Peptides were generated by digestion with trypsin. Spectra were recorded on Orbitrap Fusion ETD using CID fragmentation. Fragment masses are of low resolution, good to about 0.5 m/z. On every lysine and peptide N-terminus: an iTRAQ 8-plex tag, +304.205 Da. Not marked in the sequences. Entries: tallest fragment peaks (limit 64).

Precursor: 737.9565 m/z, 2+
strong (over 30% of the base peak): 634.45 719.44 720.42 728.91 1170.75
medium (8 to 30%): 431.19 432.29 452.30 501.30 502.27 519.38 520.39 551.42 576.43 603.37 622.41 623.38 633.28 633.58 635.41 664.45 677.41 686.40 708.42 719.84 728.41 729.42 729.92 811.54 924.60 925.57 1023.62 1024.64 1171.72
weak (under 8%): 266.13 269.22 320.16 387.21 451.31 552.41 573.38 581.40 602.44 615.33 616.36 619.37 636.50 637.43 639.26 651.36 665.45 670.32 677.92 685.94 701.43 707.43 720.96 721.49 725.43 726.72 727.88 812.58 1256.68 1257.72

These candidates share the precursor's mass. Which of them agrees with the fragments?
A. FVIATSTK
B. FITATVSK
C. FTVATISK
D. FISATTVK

A, which is FVIATSTK. b and y ions matched in the spectrum: 8 for A, 5 for B, 5 for C and 6 for D.

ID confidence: 99%
Fragment matches:
mz,ion
451.31,y1
552.41,y2
811.54,y5
924.60,y6
1023.62,y7
452.30,b1
551.42,b2
664.45,b3
1024.64,b7
622.41,y3-NH3
707.43,a4
728.91,precursor-H2O++
665.45,b3 M+1
812.58,y5 M+1
925.57,y6 M+1